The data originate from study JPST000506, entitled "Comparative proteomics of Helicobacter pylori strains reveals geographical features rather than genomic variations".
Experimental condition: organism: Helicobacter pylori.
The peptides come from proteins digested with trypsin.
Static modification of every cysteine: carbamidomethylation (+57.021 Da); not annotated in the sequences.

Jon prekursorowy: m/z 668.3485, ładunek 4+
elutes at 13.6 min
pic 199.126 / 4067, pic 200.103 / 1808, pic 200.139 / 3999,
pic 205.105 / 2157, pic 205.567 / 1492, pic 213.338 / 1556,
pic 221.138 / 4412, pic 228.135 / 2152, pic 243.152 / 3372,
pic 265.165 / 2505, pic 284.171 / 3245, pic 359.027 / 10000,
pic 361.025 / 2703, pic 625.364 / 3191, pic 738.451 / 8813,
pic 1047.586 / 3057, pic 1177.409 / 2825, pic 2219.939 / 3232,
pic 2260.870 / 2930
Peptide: AQDNTAHDFIFFVAQNLIIIDHK, 0.60
Observed mass: 2669.365 Da
Interpreted peaks:
pic 199.126 / 4067 [unknown], pic 200.103 / 1808 [b2], pic 200.139 / 3999 [unknown],
pic 205.105 / 2157 [unknown], pic 205.567 / 1492 [unknown], pic 213.338 / 1556 [unknown],
pic 221.138 / 4412 [unknown], pic 228.135 / 2152 [unknown], pic 243.152 / 3372 [unknown],
pic 265.165 / 2505 [unknown], pic 284.171 / 3245 [y2], pic 359.027 / 10000 [unknown],
pic 361.025 / 2703 [unknown], pic 625.364 / 3191 [y5], pic 738.451 / 8813 [y6],
pic 1047.586 / 3057 [unknown], pic 1177.409 / 2825 [unknown], pic 2219.939 / 3232 [unknown],
pic 2260.870 / 2930 [unknown]